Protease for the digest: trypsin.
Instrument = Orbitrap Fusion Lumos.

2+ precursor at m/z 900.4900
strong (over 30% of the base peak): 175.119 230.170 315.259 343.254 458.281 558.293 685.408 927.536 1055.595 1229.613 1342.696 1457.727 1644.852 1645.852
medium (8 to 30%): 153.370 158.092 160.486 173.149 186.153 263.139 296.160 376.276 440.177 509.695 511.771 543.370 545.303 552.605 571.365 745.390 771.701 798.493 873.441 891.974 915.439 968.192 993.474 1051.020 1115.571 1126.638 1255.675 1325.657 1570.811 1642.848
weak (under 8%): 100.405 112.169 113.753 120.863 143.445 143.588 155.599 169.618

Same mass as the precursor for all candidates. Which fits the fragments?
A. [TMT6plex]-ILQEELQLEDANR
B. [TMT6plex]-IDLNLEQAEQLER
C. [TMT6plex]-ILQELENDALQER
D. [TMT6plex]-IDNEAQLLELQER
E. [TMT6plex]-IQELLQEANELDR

B fits best. Matched b and y ions: 3 for A, 18 for B, 5 for C, 8 for D and 3 for E.

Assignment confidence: 99%
Ions assigned: y1+ (175.12); y4+ (545.30); y6+ (745.39); y7+ (873.44); y9+ (1115.57); y9++ (558.29); y10+ (1229.61); y11+ (1342.70); y12+ (1457.73); b1+ (343.25); b2+ (458.28); b3+ (571.37); b4+ (685.41); b5+ (798.49); b6+ (927.54); b7+ (1055.60); b8+ (1126.64); b9+ (1255.68); y1-NH3+ (158.09); a1+ (315.26); a3+ (543.37); p-NH3++ (891.97); tag ion (230.17)